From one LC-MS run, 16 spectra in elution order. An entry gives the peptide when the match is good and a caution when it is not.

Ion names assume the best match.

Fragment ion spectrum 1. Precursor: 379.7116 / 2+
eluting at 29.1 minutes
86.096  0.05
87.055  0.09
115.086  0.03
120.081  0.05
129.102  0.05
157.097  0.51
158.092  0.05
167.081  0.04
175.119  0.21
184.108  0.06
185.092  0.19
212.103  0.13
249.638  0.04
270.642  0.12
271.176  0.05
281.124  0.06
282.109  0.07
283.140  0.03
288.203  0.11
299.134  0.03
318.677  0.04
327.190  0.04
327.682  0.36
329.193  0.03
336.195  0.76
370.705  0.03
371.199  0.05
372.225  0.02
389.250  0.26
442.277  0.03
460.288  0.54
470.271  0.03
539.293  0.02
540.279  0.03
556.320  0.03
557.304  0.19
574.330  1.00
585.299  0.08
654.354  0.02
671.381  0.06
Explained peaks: {"175.119": "y1", "288.203": "y2", "389.250": "y3", "460.288": "y4", "574.330": "y5", "671.381": "y6", "336.195": "y6²⁺", "185.092": "b2", "299.134": "b3", "158.092": "y1-NH3", "271.176": "y2-NH3", "372.225": "y3-NH3", "442.277": "y4-H2O", "556.320": "y5-H2O", "557.304": "y5-NH3", "654.354": "y6-NH3", "327.190": "y6-H2O²⁺", "327.682": "y6-NH3²⁺", "167.081": "b2-H2O", "281.124": "b3-H2O", "282.109": "b3-NH3", "157.097": "a2", "370.705": "precursor-H2O²⁺", "371.199": "precursor-NH3²⁺", "184.108": "int PN-CO", "212.103": "int PN", "283.140": "int PNA", "86.096": "imm(L/I)", "87.055": "imm(N)"}
Call: SPNATIR
Posterior probability: 99%
Competing matches: nothing close
Modifications: none
Cleavages seen: 6 of 6

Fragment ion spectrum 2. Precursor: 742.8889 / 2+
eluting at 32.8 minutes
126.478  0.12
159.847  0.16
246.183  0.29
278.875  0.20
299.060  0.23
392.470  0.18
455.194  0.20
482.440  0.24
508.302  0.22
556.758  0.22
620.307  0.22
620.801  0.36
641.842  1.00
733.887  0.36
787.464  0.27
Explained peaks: {"246.183": "y2", "787.464": "y9", "641.842": "y13²⁺", "455.194": "b4", "620.307": "b13²⁺", "733.887": "precursor-H2O²⁺"}
Call: TTHDDKSGVAAGVVK
Posterior probability: 90%
Competing matches: nothing close
Modifications: none
Cleavages seen: 4 of 14

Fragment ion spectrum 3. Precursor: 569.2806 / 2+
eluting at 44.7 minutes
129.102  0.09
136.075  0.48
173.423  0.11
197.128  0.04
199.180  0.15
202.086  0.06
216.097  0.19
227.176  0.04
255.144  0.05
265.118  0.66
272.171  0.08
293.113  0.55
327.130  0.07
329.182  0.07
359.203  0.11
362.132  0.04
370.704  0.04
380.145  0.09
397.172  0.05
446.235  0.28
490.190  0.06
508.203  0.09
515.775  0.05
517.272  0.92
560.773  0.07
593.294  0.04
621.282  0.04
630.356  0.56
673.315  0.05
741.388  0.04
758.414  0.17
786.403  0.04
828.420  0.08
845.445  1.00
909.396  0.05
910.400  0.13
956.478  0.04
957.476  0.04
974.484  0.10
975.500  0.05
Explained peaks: {"272.171": "y2", "359.203": "y3", "446.235": "y4", "517.272": "y5", "630.356": "y6", "758.414": "y7", "845.445": "y8", "974.484": "y9", "293.113": "b2", "380.145": "b3", "508.203": "b4", "621.282": "b5", "255.144": "y2-NH3", "741.388": "y7-NH3", "370.704": "y7-H2O²⁺", "828.420": "y8-NH3", "956.478": "y9-H2O", "362.132": "b3-H2O", "490.190": "b4-H2O", "265.118": "a2", "593.294": "a5", "216.097": "int SQ", "329.182": "int SQI", "136.075": "imm(Y)", "957.476": "y9-H2O 13C"}
Call: YESQIASSPR
Posterior probability: 99%
Competing matches: nothing close
Modifications: none
Cleavages seen: 8 of 9

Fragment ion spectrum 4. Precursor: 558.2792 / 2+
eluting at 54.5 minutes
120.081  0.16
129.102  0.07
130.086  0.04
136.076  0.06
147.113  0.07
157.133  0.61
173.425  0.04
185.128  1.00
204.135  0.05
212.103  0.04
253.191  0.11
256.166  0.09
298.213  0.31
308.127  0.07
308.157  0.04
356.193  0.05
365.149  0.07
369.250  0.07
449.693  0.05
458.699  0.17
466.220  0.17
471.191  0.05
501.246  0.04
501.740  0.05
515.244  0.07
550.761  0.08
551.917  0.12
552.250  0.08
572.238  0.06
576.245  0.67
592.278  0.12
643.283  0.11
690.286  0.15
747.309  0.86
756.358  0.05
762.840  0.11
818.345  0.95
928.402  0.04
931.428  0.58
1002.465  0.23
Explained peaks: {"147.113": "y1", "204.135": "y2", "365.149": "y3", "576.245": "y5", "690.286": "y6", "747.309": "y7", "818.345": "y8", "931.428": "y9", "466.220": "y9²⁺", "1002.465": "y10", "501.740": "y10²⁺", "185.128": "b2", "298.213": "b3", "369.250": "b4", "129.102": "y1-H2O", "130.086": "y1-NH3", "157.133": "a2", "212.103": "int NP", "256.166": "int ALA", "356.193": "int LAGN"}
Call: IALAGNPNC[+58.0055]GK
Posterior probability: 90%
Competing matches: nothing close

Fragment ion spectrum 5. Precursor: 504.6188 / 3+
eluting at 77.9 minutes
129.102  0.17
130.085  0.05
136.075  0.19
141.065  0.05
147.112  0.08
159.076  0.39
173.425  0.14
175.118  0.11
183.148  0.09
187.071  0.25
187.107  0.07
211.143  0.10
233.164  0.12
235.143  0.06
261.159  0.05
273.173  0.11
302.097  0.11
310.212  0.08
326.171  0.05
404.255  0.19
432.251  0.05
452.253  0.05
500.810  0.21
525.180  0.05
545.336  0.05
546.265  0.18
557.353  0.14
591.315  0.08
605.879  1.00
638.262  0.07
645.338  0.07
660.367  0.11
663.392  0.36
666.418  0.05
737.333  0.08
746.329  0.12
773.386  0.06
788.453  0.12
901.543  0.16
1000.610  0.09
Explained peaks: {"175.118": "y1", "432.251": "y3", "545.336": "y4", "273.173": "y4²⁺", "660.367": "y5", "788.453": "y6", "901.543": "y7", "1000.610": "y8", "500.810": "y8²⁺", "557.353": "y9²⁺", "605.879": "y10²⁺", "404.255": "y10³⁺", "663.392": "y11²⁺", "187.071": "b2", "302.097": "b3", "159.076": "a2", "183.148": "int PL-CO", "211.143": "int PL", "310.212": "int PLV", "326.171": "int DPL", "666.418": "int PLVLKD"}
Call: DADPLVLKDLKER
Posterior probability: 99%
Competing matches: nothing close
Modifications: none
Cleavages seen: 10 of 12
Source protein: Isoleucine--tRNA ligase (ileS, C0D3N2)

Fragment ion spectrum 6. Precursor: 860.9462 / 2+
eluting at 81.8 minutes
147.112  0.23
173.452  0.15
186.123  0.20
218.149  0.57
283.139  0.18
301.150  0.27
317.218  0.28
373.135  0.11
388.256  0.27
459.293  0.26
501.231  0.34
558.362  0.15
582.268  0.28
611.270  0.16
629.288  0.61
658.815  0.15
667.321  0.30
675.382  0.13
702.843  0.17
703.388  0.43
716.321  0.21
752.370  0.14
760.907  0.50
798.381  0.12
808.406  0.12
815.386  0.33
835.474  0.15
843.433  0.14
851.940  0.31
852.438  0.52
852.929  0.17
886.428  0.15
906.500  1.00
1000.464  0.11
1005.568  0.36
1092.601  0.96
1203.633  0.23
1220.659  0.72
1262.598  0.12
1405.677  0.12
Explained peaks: {"147.112": "y1", "218.149": "y2", "317.218": "y3", "388.256": "y4", "459.293": "y5", "558.362": "y6", "835.474": "y8", "906.500": "y9", "1005.568": "y10", "1092.601": "y11", "1220.659": "y12", "703.388": "y14²⁺", "760.907": "y15²⁺", "373.135": "b4", "501.231": "b5", "629.288": "b6", "716.321": "b7", "815.386": "b8", "886.428": "b9", "1000.464": "b10", "582.268": "b11²⁺", "1262.598": "b12", "667.321": "b13²⁺", "702.843": "b14²⁺", "752.370": "b15²⁺", "1203.633": "y12-NH3", "611.270": "b6-H2O", "658.815": "b13-NH3²⁺", "851.940": "precursor-H2O²⁺", "852.438": "precursor-NH3²⁺", "186.123": "int GK", "301.150": "int DGK"}
Call: AEDGKQSVANYVAAVAK
Posterior probability: 99%
Competing matches: nothing close
Modifications: none
Cleavages seen: 15 of 16
Source protein: Elongation factor Ts (tsf, C0D9G5)

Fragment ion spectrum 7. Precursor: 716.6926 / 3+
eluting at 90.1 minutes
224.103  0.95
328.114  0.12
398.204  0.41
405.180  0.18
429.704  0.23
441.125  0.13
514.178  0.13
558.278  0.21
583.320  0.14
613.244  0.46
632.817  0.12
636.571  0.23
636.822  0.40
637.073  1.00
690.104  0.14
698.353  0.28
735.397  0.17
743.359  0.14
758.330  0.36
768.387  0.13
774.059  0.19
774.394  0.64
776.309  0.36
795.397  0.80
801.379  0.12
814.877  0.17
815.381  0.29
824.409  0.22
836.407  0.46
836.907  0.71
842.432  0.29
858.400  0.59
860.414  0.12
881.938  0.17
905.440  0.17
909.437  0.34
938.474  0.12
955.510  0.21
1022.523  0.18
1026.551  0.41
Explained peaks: {"405.180": "y3", "858.400": "y8", "429.704": "y8²⁺", "842.432": "b8", "955.510": "b9", "1026.551": "b10", "636.822": "b12-H2O²⁺"}
Call: VASREDLALAYTPGVAEPC[+58.0055]K
Posterior probability: 90%
Competing matches: nothing close

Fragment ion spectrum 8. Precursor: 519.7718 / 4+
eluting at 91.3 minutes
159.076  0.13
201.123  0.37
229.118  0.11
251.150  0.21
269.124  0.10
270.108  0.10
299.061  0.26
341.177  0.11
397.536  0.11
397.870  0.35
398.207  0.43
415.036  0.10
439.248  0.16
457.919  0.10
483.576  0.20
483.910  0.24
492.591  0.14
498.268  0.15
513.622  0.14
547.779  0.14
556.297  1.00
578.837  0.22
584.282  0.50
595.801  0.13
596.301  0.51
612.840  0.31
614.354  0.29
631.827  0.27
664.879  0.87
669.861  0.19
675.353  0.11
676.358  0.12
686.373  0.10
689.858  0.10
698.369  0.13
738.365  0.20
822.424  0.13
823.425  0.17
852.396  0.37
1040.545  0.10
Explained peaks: {"439.248": "y7²⁺", "1040.545": "y8", "556.297": "y9²⁺", "612.840": "y10²⁺", "669.861": "y11²⁺", "698.369": "y12²⁺", "498.268": "y13³⁺", "251.150": "b2", "584.282": "b5", "852.396": "b8", "547.779": "y9-NH3²⁺", "689.858": "y12-NH3²⁺", "269.124": "int PGN"}
Call: IHFGEPGNLAYLRPNYSK
Posterior probability: 75%
Competing matches: LHFGEPGNLAYLRPNYSK (confidence 15%)

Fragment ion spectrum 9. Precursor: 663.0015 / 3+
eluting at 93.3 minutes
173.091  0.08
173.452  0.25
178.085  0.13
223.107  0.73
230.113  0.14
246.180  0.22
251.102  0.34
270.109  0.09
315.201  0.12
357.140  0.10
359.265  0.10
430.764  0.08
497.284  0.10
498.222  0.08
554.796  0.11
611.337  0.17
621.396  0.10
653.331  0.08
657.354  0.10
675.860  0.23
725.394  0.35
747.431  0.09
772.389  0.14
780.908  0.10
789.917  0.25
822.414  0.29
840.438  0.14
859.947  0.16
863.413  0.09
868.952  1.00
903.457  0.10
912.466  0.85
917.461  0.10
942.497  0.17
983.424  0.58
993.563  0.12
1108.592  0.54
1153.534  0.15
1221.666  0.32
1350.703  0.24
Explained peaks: {"246.180": "y2", "359.265": "y3", "621.396": "y5", "993.563": "y8", "497.284": "y8²⁺", "1108.592": "y9", "554.796": "y9²⁺", "1221.666": "y10", "611.337": "y10²⁺", "1350.703": "y11", "675.860": "y11²⁺", "725.394": "y12²⁺", "789.917": "y13²⁺", "840.438": "y14²⁺", "868.952": "y15²⁺", "912.466": "y16²⁺", "251.102": "b2", "430.764": "y7-H2O²⁺", "780.908": "y13-H2O²⁺", "859.947": "y15-H2O²⁺", "903.457": "y16-H2O²⁺", "223.107": "a2"}
Call: YSGTEVELDDEKYVIVK
Posterior probability: 99%
Competing matches: nothing close
Modifications: none
Cleavages seen: 12 of 16
Source protein: Co-chaperonin GroES (groES, A0A3E2VQR0)

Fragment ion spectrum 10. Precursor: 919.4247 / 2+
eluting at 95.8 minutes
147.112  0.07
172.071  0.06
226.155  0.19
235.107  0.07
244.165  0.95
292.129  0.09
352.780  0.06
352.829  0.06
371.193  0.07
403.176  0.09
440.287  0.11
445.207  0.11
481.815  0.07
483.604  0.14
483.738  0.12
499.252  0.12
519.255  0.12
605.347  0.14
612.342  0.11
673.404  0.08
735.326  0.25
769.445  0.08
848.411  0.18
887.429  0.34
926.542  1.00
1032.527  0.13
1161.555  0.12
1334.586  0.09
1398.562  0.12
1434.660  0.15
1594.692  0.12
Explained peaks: {"147.112": "y1", "244.165": "y2", "440.287": "y4", "172.071": "b2", "1398.562": "b11", "1594.692": "b13", "226.155": "y2-H2O", "887.429": "precursor-CH4SO²⁺"}
Call: GNYSM(ox)FFDKYEPVPK
Posterior probability: 90%
Competing matches: nothing close
Modifications: oxidation on M5
Cleavages seen: 4 of 14
Source protein: Elongation factor G (fusA, A0ABV1DF16)

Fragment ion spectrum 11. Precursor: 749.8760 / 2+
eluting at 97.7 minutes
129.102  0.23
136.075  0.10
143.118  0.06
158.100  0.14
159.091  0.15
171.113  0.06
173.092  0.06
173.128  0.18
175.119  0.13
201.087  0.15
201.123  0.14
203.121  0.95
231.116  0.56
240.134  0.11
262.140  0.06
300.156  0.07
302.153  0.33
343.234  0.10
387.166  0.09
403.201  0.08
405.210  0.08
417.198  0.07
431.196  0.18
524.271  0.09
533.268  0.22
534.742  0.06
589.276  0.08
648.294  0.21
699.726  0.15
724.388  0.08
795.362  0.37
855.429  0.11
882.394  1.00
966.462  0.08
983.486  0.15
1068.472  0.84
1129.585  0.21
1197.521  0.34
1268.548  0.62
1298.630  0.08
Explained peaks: {"262.140": "y2", "524.271": "y4", "724.388": "y6", "855.429": "y7", "983.486": "y8", "1298.630": "y11", "201.123": "b2", "417.198": "b4", "129.102": "y1-H2O", "966.462": "y8-NH3", "533.268": "y9-NH3²⁺", "173.128": "a2", "136.075": "imm(Y)"}
Call: SLTDVQMTVYVDK
Posterior probability: 99%
Competing matches: nothing close
Modifications: none
Cleavages seen: 7 of 12
Source protein: Zinc-ribbon domain-containing protein (ABID13_002688, A0AA41FLN2)

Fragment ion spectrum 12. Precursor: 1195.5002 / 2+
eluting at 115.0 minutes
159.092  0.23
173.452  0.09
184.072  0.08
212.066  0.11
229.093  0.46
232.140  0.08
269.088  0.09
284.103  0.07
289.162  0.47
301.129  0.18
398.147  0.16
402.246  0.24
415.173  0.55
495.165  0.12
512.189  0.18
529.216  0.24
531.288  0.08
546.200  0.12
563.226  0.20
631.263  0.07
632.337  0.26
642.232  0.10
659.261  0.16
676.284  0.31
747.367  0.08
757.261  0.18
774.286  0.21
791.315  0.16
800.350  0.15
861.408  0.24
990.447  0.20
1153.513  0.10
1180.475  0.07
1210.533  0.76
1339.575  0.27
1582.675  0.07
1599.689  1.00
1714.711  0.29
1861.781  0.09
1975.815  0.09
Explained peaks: {"232.140": "y2", "289.162": "y3", "402.246": "y4", "531.288": "y5", "632.337": "y6", "747.367": "y7", "861.408": "y8", "990.447": "y9", "1153.513": "y10", "1210.533": "y11", "1339.575": "y12", "1599.689": "y14", "800.350": "y14²⁺", "1714.711": "y15", "1861.781": "y16", "1975.815": "y17", "229.093": "b2", "415.173": "b3", "529.216": "b4", "676.284": "b5", "791.315": "b6", "1180.475": "b9", "1582.675": "y14-NH3", "212.066": "b2-NH3", "398.147": "b3-NH3", "512.189": "b4-NH3", "659.261": "b5-NH3", "774.286": "b6-NH3", "301.129": "int NW", "563.226": "int WNFD", "159.092": "imm(W)"}
Call: NNWNFDPYEGYENDTEIGGR
Posterior probability: 99%
Competing matches: nothing close
Modifications: none
Cleavages seen: 16 of 19

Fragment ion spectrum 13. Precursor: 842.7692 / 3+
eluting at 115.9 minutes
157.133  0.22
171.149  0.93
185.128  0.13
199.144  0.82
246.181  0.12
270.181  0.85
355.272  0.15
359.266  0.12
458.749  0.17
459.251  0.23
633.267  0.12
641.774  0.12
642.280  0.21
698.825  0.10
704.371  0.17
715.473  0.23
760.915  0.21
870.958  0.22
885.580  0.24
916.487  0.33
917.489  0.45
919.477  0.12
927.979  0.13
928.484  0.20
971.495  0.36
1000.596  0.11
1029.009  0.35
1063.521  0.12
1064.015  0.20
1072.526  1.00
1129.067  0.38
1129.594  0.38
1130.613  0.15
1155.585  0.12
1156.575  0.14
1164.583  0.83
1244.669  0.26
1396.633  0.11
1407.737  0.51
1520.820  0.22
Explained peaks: {"246.181": "y2", "359.266": "y3", "715.473": "y6", "885.580": "y8", "1000.596": "y9", "1244.669": "y11", "1407.737": "y12", "704.371": "y12²⁺", "1520.820": "y13", "760.915": "y13²⁺", "870.958": "y15²⁺", "927.979": "y16²⁺", "971.495": "y17²⁺", "1029.009": "y18²⁺", "1072.526": "y19²⁺", "1129.067": "y20²⁺", "1164.583": "y21²⁺", "199.144": "b2", "270.181": "b3", "1063.521": "y19-H2O²⁺", "1064.015": "y19-NH3²⁺", "1155.585": "y21-H2O²⁺", "171.149": "a2", "157.133": "int AL-CO", "185.128": "int AL", "355.272": "int IKL", "928.484": "y16²⁺ 13C"}
Call: VVALSDSNGYIYDEDGIKLDIVK
Posterior probability: 99%
Competing matches: nothing close
Modifications: none
Cleavages seen: 15 of 22
Source protein: Glutamate dehydrogenase (ABID13_005335, A0A3E2V723)

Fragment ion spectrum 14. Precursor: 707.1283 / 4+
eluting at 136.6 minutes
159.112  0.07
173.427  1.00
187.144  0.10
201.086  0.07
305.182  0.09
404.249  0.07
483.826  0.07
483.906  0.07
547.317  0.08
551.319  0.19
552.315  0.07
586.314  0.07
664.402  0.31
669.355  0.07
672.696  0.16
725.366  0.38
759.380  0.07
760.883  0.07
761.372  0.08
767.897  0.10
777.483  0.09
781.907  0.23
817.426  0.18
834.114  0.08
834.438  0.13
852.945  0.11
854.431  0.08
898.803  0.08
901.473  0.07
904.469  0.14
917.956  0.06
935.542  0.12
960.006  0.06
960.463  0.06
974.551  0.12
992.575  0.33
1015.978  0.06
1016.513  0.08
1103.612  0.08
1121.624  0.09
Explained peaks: {"305.182": "y3", "404.249": "y4", "551.319": "y5", "664.402": "y6", "777.483": "y7", "935.542": "y9", "992.575": "y10", "1121.624": "y11", "586.314": "b6", "725.366": "b14²⁺", "483.906": "b14³⁺", "781.907": "b15²⁺", "817.426": "b16²⁺", "852.945": "b17²⁺", "1103.612": "y11-H2O", "552.315": "y11-H2O²⁺", "159.112": "a2", "201.086": "int EA"}
Call: SVGKVDEAYKAVSDIAAEGGTILFVGTK
Posterior probability: 90%
Competing matches: nothing close
Modifications: none
Cleavages seen: 12 of 27

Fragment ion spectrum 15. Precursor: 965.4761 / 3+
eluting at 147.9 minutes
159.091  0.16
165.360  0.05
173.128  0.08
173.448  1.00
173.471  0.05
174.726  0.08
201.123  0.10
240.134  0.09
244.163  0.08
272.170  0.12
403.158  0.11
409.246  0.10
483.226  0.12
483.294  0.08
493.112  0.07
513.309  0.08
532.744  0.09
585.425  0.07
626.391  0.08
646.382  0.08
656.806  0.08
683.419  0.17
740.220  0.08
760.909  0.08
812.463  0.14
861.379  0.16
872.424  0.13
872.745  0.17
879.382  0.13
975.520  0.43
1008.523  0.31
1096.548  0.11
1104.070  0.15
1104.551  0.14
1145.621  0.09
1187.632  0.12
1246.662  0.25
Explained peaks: {"272.170": "y2", "513.309": "y4", "626.391": "y5", "683.419": "y6", "812.463": "y7", "975.520": "y8", "1145.621": "y10", "1246.662": "y11", "1008.523": "y19²⁺", "403.158": "b3", "879.382": "b7", "861.379": "b7-H2O", "173.128": "int TV-CO", "201.123": "int TV", "159.091": "imm(W)"}
Call: TDWIDTFPGTGQETVTGIYEGIQLPR
Posterior probability: 90%
Competing matches: nothing close
Modifications: none
Cleavages seen: 10 of 25
Source protein: dUTP diphosphatase (WMQ36_14975, A0ABV1D7B3)

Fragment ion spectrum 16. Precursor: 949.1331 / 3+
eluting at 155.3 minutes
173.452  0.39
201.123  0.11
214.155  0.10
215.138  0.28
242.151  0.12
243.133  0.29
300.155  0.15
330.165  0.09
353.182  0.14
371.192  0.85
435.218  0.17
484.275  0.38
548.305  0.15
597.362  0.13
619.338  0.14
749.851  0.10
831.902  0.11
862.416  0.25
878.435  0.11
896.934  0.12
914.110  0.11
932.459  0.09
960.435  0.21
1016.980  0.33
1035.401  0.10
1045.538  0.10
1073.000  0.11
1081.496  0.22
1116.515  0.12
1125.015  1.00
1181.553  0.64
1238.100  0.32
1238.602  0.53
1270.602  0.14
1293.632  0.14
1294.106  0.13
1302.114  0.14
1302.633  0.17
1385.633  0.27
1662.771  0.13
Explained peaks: {"435.218": "y4", "548.305": "y5", "619.338": "y6", "1270.602": "y11", "1385.633": "y12", "960.435": "y16²⁺", "1016.980": "y17²⁺", "1081.496": "y18²⁺", "1125.015": "y19²⁺", "1181.553": "y20²⁺", "1238.100": "y21²⁺", "1302.114": "y22²⁺", "243.133": "b2", "371.192": "b3", "484.275": "b4", "597.362": "b5", "353.182": "b3-H2O", "215.138": "a2", "201.123": "int IS", "214.155": "int QL-CO", "242.151": "int QL", "330.165": "int ISE", "1238.602": "y21²⁺ 13C"}
Call: IEQLISEIEEYIDSC[+58.0055]KFQALSNSK
Posterior probability: 90%
Competing matches: nothing close

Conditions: Conditions of this sample: material: cell lysate; treatment: vehicle (DMSO); time: 4 h. Proteolysis: trypsin. MS instrument: Orbitrap Fusion.